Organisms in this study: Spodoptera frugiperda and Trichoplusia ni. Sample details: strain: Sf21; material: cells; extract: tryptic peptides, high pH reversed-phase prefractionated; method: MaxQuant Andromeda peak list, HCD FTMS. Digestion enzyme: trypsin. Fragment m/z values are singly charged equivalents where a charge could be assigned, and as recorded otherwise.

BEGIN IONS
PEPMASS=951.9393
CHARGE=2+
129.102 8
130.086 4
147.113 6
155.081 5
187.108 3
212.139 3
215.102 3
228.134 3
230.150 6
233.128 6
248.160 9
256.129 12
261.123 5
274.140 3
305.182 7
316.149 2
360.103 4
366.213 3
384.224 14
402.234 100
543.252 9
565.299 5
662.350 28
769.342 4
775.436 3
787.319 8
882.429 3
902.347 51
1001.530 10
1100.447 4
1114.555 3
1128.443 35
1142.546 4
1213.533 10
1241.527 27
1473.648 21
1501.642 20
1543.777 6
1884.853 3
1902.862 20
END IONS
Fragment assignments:
y1-H2O: 129.10
y1-NH3: 130.09
y1: 147.11
internal PG: 155.08
internal DV-CO: 187.11
internal DV: 215.10
y2-H2O: 230.15
internal PY-CO: 233.13
y2: 248.16
internal PGT: 256.13
internal PY: 261.12
y3: 305.18
b3: 360.10
y4-H2O: 384.22
y4: 402.23
y5: 565.30
y6: 662.35
y7: 775.44
b7: 787.32
b8: 902.35
y9: 1001.53
a10: 1100.45
b10: 1128.44
a11: 1213.53
b11: 1241.53
a13: 1473.65
b13: 1501.64
y14: 1543.78
precursor: 1902.86
Plausible peptides:
- DEDVGRDDPEIPYPGTK, 99%
Modifications: none | Elemental formula: C81H123N21O32 | Calculated mass: 1901.8643 Da | Error: -0.1 ppm | Measured neutral mass: 1901.864 Da